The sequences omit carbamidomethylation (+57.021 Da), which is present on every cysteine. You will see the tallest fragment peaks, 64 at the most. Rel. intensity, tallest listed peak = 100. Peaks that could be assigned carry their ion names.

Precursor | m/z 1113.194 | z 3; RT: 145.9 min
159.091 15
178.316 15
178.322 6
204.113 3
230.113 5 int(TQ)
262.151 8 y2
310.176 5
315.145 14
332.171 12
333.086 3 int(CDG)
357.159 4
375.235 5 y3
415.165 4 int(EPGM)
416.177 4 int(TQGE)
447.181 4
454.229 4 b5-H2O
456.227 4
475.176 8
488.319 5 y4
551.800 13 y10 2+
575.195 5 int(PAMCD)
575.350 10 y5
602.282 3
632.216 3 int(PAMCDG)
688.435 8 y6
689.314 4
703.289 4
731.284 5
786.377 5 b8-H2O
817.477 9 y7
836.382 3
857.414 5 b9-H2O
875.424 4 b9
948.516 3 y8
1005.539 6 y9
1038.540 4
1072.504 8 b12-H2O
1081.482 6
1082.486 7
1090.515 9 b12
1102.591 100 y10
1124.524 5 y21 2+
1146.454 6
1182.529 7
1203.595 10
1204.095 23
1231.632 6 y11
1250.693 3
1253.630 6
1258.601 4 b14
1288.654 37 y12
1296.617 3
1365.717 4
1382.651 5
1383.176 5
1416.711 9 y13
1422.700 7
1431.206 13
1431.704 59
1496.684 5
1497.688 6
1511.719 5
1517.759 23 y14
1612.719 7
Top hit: EVGSVGQFAGGTPAMCDGVTQGEPGMELSLLSR (99%)
Explained intensity: 51% | Backbone bonds with an ion: 16 of 32 | Order taken from the database: E1-A9, G10-T12, P13-A14, M15-V19, S32-R33

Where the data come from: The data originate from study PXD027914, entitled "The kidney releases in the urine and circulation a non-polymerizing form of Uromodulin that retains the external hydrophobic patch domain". Experimental condition: organism: Homo sapiens; method: Orbitrap Fusion Lumos, trypsin digest, EThcD. Digestion: trypsin. Fragmentation | HCD.